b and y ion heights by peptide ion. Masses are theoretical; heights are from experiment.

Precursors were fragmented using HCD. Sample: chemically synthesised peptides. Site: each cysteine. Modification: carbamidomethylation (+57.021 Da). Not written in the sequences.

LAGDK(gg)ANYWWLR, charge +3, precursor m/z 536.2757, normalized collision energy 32
[
[474.282, 100.0] y3
[660.362, 98.0] y4
[937.468, 46.0] y6
[823.425, 44.0] y5
[1008.505, 44.0] y7
[175.119, 29.0] y1
[185.128, 27.0] b2
[288.203, 27.0] y2
[784.395, 10.0] b7
[625.825, 8.0] y8²⁺
[747.368, 8.0] y11²⁺
[947.458, 8.0] b8
[670.352, 7.0] b6
[683.339, 5.0] y9²⁺
[711.849, 4.0] y10²⁺
[242.150, 3.0] b3
[330.684, 3.0] y4²⁺
[357.177, 3.0] b4
[599.315, 2.0] b5
[1250.643, 2.0] y8
[392.701, 1.0] b7²⁺
]

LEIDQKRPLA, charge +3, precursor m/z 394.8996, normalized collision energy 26
[
[535.304, 100.0] y9²⁺
[470.782, 80.0] y8²⁺
[243.134, 30.0] b2
[414.240, 29.0] y7²⁺
[356.727, 24.0] y6²⁺
[827.473, 16.0] y7
[456.293, 15.0] y4
[584.388, 12.0] y5
[712.446, 9.0] y6
[300.192, 8.0] y3
[490.780, 5.0] b8²⁺
[356.218, 2.0] b3
[203.139, 1.0] y2
]

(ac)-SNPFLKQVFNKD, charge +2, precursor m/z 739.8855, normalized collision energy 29
[
[618.343, 100.0] y10²⁺
[262.140, 89.0] y2
[488.214, 73.0] b4
[341.146, 60.0] b3
[376.183, 55.0] y3
[523.251, 38.0] y4
[601.298, 29.0] b5
[878.473, 22.0] y7
[956.520, 21.0] b8
[675.364, 18.0] y11²⁺
[622.320, 14.0] y5
[991.557, 14.0] y8
[1235.678, 14.0] y10
[244.093, 13.0] b2
[750.378, 13.0] y6
[857.452, 12.0] b7
[1217.631, 8.0] b10
[1103.588, 7.0] b9
[1138.625, 7.0] y9
[429.229, 3.0] b7²⁺
[478.764, 3.0] b8²⁺
[569.816, 3.0] y9²⁺
[729.393, 3.0] b6
[496.282, 1.0] y8²⁺
[673.367, 1.0] b11²⁺
]

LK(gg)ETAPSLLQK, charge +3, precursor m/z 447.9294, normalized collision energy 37
[
[588.372, 100.0] y5
[685.424, 83.0] y6
[343.216, 71.0] y6²⁺
[388.255, 66.0] y3
[275.171, 58.0] y2
[501.340, 42.0] y4
[147.113, 34.0] y1
[657.357, 34.0] b5
[586.320, 28.0] b4
[485.272, 24.0] b3
[356.229, 23.0] b2
[756.461, 3.0] y7
[293.663, 2.0] b4²⁺
[329.182, 2.0] b5²⁺
[841.441, 2.0] b7
]

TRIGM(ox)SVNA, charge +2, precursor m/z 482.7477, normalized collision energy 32
[
[662.329, 100.0] b6
[761.397, 61.0] b7
[204.098, 56.0] y2
[575.297, 56.0] b5
[258.156, 24.0] b2
[331.668, 20.0] b6²⁺
[428.262, 14.0] b4
[288.152, 12.0] b5²⁺
[875.440, 8.0] b8
[371.240, 4.0] b3
[381.202, 3.0] b7²⁺
[303.166, 1.0] y3
]